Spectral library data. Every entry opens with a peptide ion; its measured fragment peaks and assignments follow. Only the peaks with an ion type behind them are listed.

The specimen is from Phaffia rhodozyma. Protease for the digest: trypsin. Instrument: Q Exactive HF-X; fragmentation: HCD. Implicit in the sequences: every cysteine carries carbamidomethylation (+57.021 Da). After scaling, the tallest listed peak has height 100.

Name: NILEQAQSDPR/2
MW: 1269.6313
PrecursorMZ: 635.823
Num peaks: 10
158.093 9 y1-17
175.119 57 y1
200.139 61 a2
228.134 30 b2
272.172 100 y2
341.217 10 b3
673.327 8 y6
801.380 12 y7
930.429 19 y8
1043.512 24 y9
How sure: high

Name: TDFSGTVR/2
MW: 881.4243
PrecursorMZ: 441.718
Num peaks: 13
120.081 68 imm. F
175.119 33 y1
189.087 45 a2
217.082 60 b2
257.161 6 y2-17
274.187 4 y2
333.682 5 y6^2
364.149 5 b3
432.256 38 y4
519.289 90 y5
648.348 4 y6-18
666.357 100 y6
781.383 21 y7
How sure: high

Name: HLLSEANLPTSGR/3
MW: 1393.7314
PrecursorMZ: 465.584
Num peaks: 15
110.072 55 imm. H
158.092 8 y1-17
175.119 52 y1
217.133 36 b4-18^2
251.150 19 b2
259.140 22 y5^2
319.172 9 y3
420.219 22 y4
451.266 8 b4
499.262 11 y5-18
517.273 100 y5
562.296 9 b5-18
580.308 13 b5
651.345 15 b6
765.390 27 b7
How sure: high

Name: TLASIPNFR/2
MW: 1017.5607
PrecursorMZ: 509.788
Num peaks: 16
120.081 8 imm. F
158.092 4 y1-17
175.119 22 y1
187.144 100 a2
215.139 39 b2
254.150 4 LAS-18 internal
268.165 7 b3-18
272.160 29 LAS internal
286.176 10 b3
355.198 14 b4-18
412.218 4 SIPN internal
516.256 8 y4-17
533.283 46 y4
646.365 6 y5
733.399 27 y6
804.435 71 y7
How sure: high